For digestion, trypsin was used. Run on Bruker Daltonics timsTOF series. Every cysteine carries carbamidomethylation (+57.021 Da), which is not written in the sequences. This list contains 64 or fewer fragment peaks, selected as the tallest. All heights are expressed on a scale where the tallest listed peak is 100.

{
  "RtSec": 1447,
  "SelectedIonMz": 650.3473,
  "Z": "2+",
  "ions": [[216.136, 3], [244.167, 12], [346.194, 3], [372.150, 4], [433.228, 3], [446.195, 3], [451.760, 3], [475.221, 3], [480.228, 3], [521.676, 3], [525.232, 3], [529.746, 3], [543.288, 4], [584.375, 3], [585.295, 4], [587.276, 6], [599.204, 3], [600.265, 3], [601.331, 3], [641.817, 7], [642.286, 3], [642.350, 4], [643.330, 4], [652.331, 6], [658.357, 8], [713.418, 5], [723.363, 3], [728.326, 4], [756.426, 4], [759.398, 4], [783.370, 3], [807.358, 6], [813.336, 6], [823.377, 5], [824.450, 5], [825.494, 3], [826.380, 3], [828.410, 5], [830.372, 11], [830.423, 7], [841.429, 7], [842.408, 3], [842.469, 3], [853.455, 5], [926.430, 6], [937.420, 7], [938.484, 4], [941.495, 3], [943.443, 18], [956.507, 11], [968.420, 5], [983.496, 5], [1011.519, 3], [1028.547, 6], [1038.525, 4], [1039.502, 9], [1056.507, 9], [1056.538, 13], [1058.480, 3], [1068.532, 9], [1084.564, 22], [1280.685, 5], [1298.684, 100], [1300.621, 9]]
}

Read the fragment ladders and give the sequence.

Precursor m/z 650.3473 at 2+ works out to 1298.680 Da neutral mass.

y series | from C-terminus | start H2O + H+ (19.018):
y2 244.167: +225.149 = a gap consistent with K + P
y ion 584.375: +340.208 = a stretch of undetermined residues
y ion 713.418: +129.043 = E
y ion 842.469: +129.051 = E
y ion 956.507: +114.038 = N
y ion 1084.564: +128.057 = Q
Remainder from the last y ion to MH+: 215.12 = a gap consistent with K + S

From the N-terminus, the b series, with one proton (1.007) as its origin:
b2 216.136: +215.129 = a gap consistent with K + S
b ion 587.276: +371.140 = a stretch of undetermined residues
b ion 830.372: +243.096 = a gap consistent with D + Q, or E + N, or G + W
b ion 943.443: +113.071 = L/I
b ion 1056.538: +113.095 = L/I
Mass difference, last b ion to MH+ minus H2O: 225.14 = a gap consistent with K + P

Given the precursor mass, the b ion at 830.372 and the y ion at 584.375 break bonds that are 114.05 apart: N

From these steps alone: {215.129}QNEENLL{225.149}. Mass does not tell L from I, so L stands for either.

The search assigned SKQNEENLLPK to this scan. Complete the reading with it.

- SK: calculated 215.127, observed 215.129
- PK: calculated 225.148, observed 225.149
Peptide mass: 1298.683 Da (calculated).

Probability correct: 99%
Ions assigned: 244.167 (y2), 584.375 (y5), 713.418 (y6), 842.469 (y7), 956.507 (y8), 1084.564 (y9), 216.136 (b2), 587.276 (b5), 830.372 (b7), 943.443 (b8), 1056.538 (b9), 824.450 (y7-H2O), 938.484 (y8-H2O), 813.336 (b7-NH3), 926.430 (b8-NH3), 1038.525 (b9-H2O), 1039.502 (b9-NH3), 372.150 (internal-QNE)